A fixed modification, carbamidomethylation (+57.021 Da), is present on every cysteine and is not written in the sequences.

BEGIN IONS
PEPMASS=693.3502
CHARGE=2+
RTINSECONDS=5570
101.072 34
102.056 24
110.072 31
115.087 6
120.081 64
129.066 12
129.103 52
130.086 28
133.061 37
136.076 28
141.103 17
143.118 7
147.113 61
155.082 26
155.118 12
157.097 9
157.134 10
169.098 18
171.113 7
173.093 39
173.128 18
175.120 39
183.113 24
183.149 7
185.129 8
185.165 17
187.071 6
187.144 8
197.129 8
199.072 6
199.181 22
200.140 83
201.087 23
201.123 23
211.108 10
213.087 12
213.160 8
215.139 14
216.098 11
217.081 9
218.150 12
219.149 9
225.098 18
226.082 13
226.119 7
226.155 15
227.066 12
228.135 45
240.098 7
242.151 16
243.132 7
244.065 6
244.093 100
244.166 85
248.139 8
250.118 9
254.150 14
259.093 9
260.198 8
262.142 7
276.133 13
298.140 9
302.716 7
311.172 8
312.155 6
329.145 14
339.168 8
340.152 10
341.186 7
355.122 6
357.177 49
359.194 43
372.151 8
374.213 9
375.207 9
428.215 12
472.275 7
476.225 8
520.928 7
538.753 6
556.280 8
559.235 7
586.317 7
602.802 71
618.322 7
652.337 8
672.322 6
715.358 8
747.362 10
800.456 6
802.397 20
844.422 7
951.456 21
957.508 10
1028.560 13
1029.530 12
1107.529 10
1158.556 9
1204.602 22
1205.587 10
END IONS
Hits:
1) NLENLSENLDPK | 99%
Calculated monoisotopic mass: 1384.6834 Da
Mass error: +1.7 ppm
Protein: Geranylgeranyl transferase type-2 subunit alpha (CELE_M57.2, Q9TYY0)
Protein positions: 416-427
Neutral mass: 1384.686 Da
Order not shown by the fragments: N1-L2, N4-L5
Identified fragments: {"immonium E": 102.056, "y1-H2O": 129.103, "y1-NH3": 130.086, "y1": 147.113, "a2": 200.140, "b2-NH3": 211.108, "y2-H2O": 226.155, "b2": 228.135, "y2": 244.166, "b3-H2O": 339.168, "b3-NH3": 340.152, "y3-H2O": 341.186, "b3": 357.177, "y3": 359.194, "y4": 472.275, "y5": 586.317, "y6": 715.358, "y7": 802.397, "y9": 1029.530, "y10": 1158.556}

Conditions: Species listed for the study: Caenorhabditis elegans and Homo sapiens. Digested with trypsin. Which instrument and fragmentation? Q Exactive HF and HCD.